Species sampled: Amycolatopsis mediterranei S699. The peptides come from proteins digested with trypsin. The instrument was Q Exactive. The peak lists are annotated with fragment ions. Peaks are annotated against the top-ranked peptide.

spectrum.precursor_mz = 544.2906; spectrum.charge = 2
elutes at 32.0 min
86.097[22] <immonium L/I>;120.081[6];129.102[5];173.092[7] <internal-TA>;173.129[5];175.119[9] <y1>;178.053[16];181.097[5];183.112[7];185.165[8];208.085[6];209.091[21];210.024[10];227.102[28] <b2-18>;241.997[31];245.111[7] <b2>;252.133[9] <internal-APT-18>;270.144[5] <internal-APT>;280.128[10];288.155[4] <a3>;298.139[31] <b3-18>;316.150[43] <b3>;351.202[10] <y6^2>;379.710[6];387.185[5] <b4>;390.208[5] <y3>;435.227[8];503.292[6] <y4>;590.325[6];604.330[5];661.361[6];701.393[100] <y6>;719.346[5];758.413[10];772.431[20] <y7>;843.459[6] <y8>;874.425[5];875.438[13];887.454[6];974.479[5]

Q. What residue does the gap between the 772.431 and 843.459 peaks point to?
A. Spacing 71.028 -> alanine (A), residue mass 71.037.

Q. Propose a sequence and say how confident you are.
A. (ac)-TTAAPTISQR
Reliability: very high, 99%

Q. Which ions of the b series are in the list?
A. b2, b3 and b4.

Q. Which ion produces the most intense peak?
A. At m/z 701.393: y6, corresponding to the last 6 residues (PTISQR), charge 1+.